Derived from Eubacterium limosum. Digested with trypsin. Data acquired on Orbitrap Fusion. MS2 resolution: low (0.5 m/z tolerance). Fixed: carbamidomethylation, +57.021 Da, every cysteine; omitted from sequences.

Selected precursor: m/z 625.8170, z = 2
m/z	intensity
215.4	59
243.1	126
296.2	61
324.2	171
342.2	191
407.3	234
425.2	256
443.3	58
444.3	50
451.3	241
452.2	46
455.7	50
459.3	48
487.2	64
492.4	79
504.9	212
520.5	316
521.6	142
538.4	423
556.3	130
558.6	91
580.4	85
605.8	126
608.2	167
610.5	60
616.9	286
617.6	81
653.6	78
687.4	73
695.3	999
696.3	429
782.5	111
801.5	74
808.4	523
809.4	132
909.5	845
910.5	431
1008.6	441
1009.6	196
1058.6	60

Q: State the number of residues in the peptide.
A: Number of residues: 10.

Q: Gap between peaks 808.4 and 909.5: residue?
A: Observed difference: 101.1. Matching residue: threonine (T). Residue mass: 101.0.

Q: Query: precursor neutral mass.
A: Result 1249.619 Da; calc: (m/z − 1.00728) × 2.

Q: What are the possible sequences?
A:
- EIVTLDEFER [99%]

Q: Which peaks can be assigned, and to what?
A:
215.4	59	unknown
243.1	126	b2
296.2	61	unknown
324.2	171	b3-18
342.2	191	b3
407.3	234	unknown
425.2	256	b4-18
443.3	58	b4
444.3	50	unknown
451.3	241	y3
452.2	46	y3 isotope
455.7	50	unknown
459.3	48	unknown
487.2	64	unknown
492.4	79	unknown
504.9	212	y8^2+
520.5	316	unknown
521.6	142	unknown
538.4	423	b5-18
556.3	130	b5
558.6	91	unknown
580.4	85	y4
605.8	126	unknown
608.2	167	unknown
610.5	60	unknown
616.9	286	prec-18^2+
617.6	81	prec-17^2+
653.6	78	unknown
687.4	73	unknown
695.3	999	y5
696.3	429	y5 isotope
782.5	111	b7-18
801.5	74	unknown
808.4	523	y6
809.4	132	y6 isotope
909.5	845	y7
910.5	431	y7 isotope
1008.6	441	y8
1009.6	196	y8 isotope
1058.6	60	b9-18

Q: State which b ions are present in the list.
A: b2, b3, b4 and b5.

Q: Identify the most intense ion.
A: The peak at m/z 695.3 is the ion y5, which here means the last 5 residues (DEFER), charge 1+.

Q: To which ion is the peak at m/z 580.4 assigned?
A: The peak at m/z 580.4 comes from y4, that is, the last 4 residues (EFER), charge 1+.

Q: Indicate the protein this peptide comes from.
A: CRISPR-associated endoribonuclease Cas6 (B2M23_03880, A0AAC9QSH4), residues 133 to 142; number of other genes with the same peptide: 2.